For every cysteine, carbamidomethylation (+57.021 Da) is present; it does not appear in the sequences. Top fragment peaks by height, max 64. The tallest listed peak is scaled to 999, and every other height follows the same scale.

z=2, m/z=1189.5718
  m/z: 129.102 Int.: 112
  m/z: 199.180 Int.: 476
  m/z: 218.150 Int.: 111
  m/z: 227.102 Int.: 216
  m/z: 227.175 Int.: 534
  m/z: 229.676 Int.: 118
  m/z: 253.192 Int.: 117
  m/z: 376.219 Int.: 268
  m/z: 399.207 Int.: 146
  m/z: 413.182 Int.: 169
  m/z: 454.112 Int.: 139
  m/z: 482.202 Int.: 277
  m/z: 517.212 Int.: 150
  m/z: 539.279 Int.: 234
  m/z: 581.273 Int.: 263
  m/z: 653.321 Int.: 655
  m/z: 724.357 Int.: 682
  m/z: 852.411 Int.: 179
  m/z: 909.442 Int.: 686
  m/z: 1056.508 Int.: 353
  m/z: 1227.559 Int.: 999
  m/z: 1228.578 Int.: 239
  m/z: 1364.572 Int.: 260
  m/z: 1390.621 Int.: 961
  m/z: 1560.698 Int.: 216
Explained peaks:
- y2, 218.150
- y4, 376.219
- y5, 539.279
- y6, 653.321
- y7, 724.357
- y8, 852.411
- y9, 909.442
- y10, 1056.508
- y12, 1227.559
- y13, 1390.621
- b2, 227.175
- y1-H2O, 129.102
- a2, 199.180
- internal YGNF, 482.202
Putative IDs:
1. IIMTASNSGLYGNFGQANYSAAK - confident, 99%
Modifications: none; Formula: C104H160N28O34S; Protein: Peroxisomal multifunctional enzyme type 2 (LOC409986, A0A7M7H4U4); Residues: 147-169; Species: Apis mellifera; Observed mass: 2377.129 Da

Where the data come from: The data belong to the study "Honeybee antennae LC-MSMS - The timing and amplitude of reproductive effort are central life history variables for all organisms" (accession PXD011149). The origin of the sample is Apis mellifera. Proteolysis: trypsin. Run on Q Exactive.